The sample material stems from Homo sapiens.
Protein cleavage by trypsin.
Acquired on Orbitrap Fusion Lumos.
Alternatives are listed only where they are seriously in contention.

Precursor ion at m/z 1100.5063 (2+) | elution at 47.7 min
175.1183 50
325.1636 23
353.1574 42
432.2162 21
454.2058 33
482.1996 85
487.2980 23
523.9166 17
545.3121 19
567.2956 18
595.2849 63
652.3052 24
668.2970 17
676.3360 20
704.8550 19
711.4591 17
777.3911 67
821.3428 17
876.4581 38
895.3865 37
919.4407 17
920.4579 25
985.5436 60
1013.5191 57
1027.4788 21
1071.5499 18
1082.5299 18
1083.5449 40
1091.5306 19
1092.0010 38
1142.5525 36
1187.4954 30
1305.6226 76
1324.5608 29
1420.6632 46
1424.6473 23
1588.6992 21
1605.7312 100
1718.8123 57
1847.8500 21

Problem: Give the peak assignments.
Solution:
175.1183,y1 +R
432.2162,y3 +QE
545.3121,y4 +L
676.3360,y5 +M
777.3911,y6 +T
876.4581,y7 +V
1013.5191,y8 +H
1142.5525,y9 +E
1305.6226,y10 +Y
1420.6632,y11 +D
1605.7312,y13 +GQ
1718.8123,y14 +L
1847.8500,y15 +E
353.1574,b4
482.1996,b5 +E
595.2849,b6 +L
652.3052,b7 +G
895.3865,b9 +QD
1187.4954,b11 +YE
1324.5608,b12 +H
1588.6992,y13-17
1027.4788,y17-18^2+
325.1636,a4
454.2058,a5
1092.0010,precursor-17^2+

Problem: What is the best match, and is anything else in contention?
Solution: AGSHELGQDYEHVTMLQER
Confidence in the match: very strong, 99%
Not ruled out: -

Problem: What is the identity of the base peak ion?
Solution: m/z 1605.7312, ion y13, the last 13 residues (GQDYEHVTMLQER), charge 1+.

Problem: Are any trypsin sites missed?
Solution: It has none.